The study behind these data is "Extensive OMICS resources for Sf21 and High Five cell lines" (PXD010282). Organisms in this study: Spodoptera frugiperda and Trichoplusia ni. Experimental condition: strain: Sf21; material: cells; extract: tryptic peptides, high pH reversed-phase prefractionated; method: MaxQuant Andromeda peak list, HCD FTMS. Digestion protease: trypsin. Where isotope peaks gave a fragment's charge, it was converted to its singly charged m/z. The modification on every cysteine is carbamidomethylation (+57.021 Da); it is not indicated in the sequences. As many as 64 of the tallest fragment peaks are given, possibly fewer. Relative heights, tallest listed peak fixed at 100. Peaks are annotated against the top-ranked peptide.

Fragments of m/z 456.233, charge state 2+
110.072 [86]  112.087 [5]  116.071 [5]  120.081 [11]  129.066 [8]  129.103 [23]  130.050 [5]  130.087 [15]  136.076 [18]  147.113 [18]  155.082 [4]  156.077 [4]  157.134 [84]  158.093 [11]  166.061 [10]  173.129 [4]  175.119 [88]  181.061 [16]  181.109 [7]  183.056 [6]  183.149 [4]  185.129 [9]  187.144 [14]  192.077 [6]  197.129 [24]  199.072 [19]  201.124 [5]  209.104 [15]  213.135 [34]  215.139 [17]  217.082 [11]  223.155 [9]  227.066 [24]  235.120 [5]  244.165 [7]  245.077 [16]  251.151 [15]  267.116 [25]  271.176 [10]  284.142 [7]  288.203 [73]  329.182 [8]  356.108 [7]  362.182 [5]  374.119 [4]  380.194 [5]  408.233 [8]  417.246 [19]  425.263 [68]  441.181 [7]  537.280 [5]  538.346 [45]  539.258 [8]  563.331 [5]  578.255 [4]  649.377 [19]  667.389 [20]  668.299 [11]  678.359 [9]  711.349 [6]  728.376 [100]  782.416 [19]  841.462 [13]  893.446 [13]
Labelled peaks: 175.12 [y_1 +R], 288.20 [y_2 +I], 425.26 [y_3 +H], 538.35 [y_4 +L], 667.39 [y_5 +E], 782.42 [y_6 +D], 245.08 [b_2 +ED], 374.12 [b_3 +E], 158.09 [y_1-NH3], 271.18 [y_2-NH3], 408.23 [y_3-NH3], 649.38 [y_5-H2O], 227.07 [b_2-H2O], 356.11 [b_3-H2O], 217.08 [a_2], 223.16 [internal LH-CO], 251.15 [internal LH], 362.18 [internal ELH-H2O], 380.19 [internal ELH], 110.07 [immonium H], 112.09 [immonium R-NH3]
Candidate peptides:
#1 EDELHIR (prob. 0.85)
#2 EDEIHIR (prob. 0.15)
The sequence fits with Ile and with Leu.
Calculated mass: 910.4508 Da; Explained intensity: 46%; Bonds covered: 6 of 6; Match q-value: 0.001